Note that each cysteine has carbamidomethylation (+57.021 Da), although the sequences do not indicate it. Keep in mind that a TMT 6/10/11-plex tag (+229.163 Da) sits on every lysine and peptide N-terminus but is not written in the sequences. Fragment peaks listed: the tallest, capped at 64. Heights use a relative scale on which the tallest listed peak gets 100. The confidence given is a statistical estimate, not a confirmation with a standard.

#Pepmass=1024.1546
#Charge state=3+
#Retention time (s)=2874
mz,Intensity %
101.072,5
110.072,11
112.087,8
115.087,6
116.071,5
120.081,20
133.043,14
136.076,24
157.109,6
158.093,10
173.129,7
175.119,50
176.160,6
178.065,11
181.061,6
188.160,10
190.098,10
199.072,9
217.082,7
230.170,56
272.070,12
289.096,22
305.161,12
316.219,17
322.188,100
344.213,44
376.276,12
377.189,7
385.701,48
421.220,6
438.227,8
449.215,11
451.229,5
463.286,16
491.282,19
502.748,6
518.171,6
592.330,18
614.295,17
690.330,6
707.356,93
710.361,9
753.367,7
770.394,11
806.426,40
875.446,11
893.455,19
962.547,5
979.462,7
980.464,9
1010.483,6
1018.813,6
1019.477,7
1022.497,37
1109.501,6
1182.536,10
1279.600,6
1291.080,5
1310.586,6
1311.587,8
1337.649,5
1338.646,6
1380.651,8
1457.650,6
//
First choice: NFTDVSECQYTVTGLSPGDRYEFR, probability 99%
Elemental formula: C131[13C]4H201N34[15N]O45S
Theoretical neutral mass: 3069.4341 Da
Backbone bonds with an ion: 14 of 23
Protein match: Titin (Ttn, A2ASS6)
Location: 29693-29716
Species: Mus musculus
Specificity: one end was not made by the enzyme
Annotation:
Q immonium: 101.07
R-NH3 immonium: 112.09
F immonium: 120.08
C(cam) immonium: 133.04
Y immonium: 136.08
y(1)-H2O: 157.11
y(1)-NH3: 158.09
y(1): 175.12
internal TD-H2O: 199.07
internal TD: 217.08
cleaved tag: 230.17
internal CQ: 289.10
y(2)-NH3: 305.16
a(1): 316.22
y(2): 322.19
b(1): 344.21
y(5)-NH3^2+: 377.19
y(5)^2+: 385.70
internal RYE: 449.22
y(3): 451.23
a(2): 463.29
b(2): 491.28
b(3): 592.33
y(4): 614.30
b(4)-NH3: 690.33
b(4): 707.36
y(5)-NH3: 753.37
y(5): 770.39
b(5): 806.43
b(6)-H2O: 875.45
b(6): 893.46
b(7): 1022.50
y(9)-NH3: 1109.50
b(8): 1182.54
y(11)-NH3: 1279.60
b(9): 1310.59
b(9) iso1: 1311.59
y(12)-NH3: 1380.65

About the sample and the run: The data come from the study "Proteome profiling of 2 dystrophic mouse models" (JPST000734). The material is from Mus musculus. Recorded for this sample: strain: C57BL/6 background; material: tibialis anterior muscle; health: mixed: healthy and Duchenne muscular dystrophy models; time: 80 weeks of age; multiplexed genotypes: wild type, mdx, mdx52 (3 mice each); fraction: IEF fraction 32. The protease used was trypsin. Spectra from Q Exactive, fragmentation method HCD.